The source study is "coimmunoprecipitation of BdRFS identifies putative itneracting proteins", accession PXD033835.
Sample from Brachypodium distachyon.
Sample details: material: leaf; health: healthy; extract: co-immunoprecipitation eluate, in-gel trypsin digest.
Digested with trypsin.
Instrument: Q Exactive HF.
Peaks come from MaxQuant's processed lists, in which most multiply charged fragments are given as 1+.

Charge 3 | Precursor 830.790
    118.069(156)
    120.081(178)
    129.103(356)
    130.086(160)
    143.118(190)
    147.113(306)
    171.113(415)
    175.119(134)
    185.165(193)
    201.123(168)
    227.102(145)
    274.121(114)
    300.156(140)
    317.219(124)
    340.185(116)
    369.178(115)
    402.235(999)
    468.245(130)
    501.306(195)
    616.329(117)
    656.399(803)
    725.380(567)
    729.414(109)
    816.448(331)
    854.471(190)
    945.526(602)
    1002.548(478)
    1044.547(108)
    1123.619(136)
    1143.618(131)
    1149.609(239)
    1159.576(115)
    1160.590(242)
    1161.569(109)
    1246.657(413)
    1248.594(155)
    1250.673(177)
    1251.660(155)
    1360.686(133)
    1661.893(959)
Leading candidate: VETGVIKPGM[+15.9949]IVTFGPTGLTTEVK
Conf.: low
What each peak is: {"y1": 147.113, "y9": 945.526, "y10": 1002.548, "y11": 1149.609, "y12": 1250.673, "y1-H2O": 129.103, "y1-NH3": 130.086, "y7-H2O": 729.414, "b4-H2O": 369.178, "b5-H2O": 468.245, "b11-H2O": 1123.619, "a2": 201.123, "Imm-F": 120.081}